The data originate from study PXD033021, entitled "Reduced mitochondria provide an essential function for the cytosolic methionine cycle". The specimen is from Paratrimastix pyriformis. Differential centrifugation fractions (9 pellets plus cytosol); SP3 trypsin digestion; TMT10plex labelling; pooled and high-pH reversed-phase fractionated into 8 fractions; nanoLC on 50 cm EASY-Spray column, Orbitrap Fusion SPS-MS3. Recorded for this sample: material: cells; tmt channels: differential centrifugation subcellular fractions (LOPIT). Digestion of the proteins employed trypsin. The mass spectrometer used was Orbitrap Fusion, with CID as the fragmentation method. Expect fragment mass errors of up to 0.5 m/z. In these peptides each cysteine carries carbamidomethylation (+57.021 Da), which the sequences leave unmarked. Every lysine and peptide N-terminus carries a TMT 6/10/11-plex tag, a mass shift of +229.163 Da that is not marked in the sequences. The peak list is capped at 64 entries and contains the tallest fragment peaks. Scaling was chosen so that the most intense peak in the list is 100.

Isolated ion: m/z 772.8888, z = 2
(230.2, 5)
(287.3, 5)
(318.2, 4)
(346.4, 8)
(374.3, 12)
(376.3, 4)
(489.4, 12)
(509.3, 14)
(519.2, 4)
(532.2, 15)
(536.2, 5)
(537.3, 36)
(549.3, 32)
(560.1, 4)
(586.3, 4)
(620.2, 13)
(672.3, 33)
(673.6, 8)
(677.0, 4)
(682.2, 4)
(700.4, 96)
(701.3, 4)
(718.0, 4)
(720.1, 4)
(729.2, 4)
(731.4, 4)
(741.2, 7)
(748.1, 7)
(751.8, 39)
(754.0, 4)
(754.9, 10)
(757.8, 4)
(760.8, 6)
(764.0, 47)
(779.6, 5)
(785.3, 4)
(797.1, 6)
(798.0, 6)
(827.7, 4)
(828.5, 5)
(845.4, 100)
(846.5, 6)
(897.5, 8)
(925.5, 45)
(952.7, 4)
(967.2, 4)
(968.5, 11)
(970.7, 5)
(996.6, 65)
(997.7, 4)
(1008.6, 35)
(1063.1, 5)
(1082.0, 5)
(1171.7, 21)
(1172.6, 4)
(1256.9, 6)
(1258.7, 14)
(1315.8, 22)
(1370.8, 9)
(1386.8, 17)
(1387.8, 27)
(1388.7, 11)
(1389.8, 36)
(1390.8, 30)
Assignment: GSYYPQAPYGGR (99%)
Elemental formula: C68[13C]4H102N17[15N]O20 | Source protein: Glycine-rich RNA binding protein (PAPYR_9071, A0ABQ8U990) | Protein positions: 416-427 | Organism: Paratrimastix pyriformis | Order taken from the database: P5-Q6, P8-G11
Fragment ions: 549.3 is y5; 620.2 is y6; 845.4 is y8; 1008.6 is y9; 1171.7 is y10; 586.3 is y10 2+; 1258.7 is y11; 287.3 is b1; 374.3 is b2; 537.3 is b3; 700.4 is b4; 925.5 is b6; 996.6 is b7; 1370.8 is b11; 532.2 is y5-NH3; 731.4 is y7-NH3; 828.5 is y8-NH3; 519.2 is b3-H2O; 779.6 is b5-H2O; 346.4 is a2; 509.3 is a3; 672.3 is a4; 897.5 is a6; 968.5 is a7; 764.0 is precursor-H2O 2+; 701.3 is b4 iso1; 846.5 is y8 iso1; 997.7 is b7 iso1; 1172.6 is y10 iso1